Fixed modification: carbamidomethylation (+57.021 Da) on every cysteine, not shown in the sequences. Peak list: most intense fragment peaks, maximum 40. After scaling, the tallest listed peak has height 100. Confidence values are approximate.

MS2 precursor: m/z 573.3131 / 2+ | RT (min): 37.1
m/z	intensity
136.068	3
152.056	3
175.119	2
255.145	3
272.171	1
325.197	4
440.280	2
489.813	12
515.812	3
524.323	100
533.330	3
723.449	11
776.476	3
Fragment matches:
175.12,y1 +R
272.17,y2 +P
723.45,y7
440.28,y8 2+ +R
489.81,y9 2+ +V
255.15,y2-NH3
325.20,b3-H3PO4
776.48,b8-H3PO4
524.32,p-H3PO4 2+
Peptide candidates:
- S[Phospho]VRPGVVVPR	99%
Modified residues: phosphorylation on S1 | Formula: C47H85N16O15P | Theoretical neutral mass: 1144.6118 Da | Precursor error: -0.1 ppm | Share of listed intensity explained: 92% | Backbone bonds with an ion: 5 of 9 | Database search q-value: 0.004 | Precursor neutral mass: 1144.612 Da | Residues the ladder does not order: P4-V8

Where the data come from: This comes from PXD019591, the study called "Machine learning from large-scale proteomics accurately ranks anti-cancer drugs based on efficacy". Organism: Homo sapiens. Recorded for this sample: material: cancer cell line. The enzyme used for digestion was trypsin. These spectra were measured on Q Exactive Plus.